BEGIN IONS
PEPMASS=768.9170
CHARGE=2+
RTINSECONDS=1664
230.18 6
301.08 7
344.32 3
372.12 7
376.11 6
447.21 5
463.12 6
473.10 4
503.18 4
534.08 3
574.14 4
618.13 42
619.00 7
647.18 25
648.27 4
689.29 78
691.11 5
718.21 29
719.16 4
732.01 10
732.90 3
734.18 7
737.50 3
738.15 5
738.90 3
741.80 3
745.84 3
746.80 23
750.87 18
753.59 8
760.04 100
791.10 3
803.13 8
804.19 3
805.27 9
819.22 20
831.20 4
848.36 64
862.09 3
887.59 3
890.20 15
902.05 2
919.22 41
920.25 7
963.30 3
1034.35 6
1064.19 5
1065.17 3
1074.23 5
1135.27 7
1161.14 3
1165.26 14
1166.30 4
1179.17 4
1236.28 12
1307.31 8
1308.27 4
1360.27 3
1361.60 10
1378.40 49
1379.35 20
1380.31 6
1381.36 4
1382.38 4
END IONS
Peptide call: [TMT6plex]-ATTDNSPSSK[TMT6plex]A (prob. 99%)
Calculated monoisotopic mass: 1535.8197 Da
Error: -0.2 ppm
Share of listed intensity explained: 39%
Bond coverage: 7 of 10
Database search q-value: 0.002
Protein: Neuromodulin (Gap43, P06837)
Residues: 137-147
Protein's organism: Mus musculus
Ions assigned: 760.04 p-H2O^2; 618.13 b4; 919.22 y7; 718.21 y5; 819.22 b6; 1236.28 y10; 732.01 b5; 805.27 y6; 920.25 y7 isotope; 619.00 b4 isotope; 301.08 b1; 1034.35 y8; 447.21 y2; 503.18 b3; 719.16 y5 isotope; 534.08 y3; 732.90 b5 isotope

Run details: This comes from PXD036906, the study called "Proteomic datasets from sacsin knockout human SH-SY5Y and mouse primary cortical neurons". Derived from Mus musculus. Cleaved with trypsin. The method of fragmentation was CID. Low-resolution MS/MS; allow 0.5 m/z on fragment masses.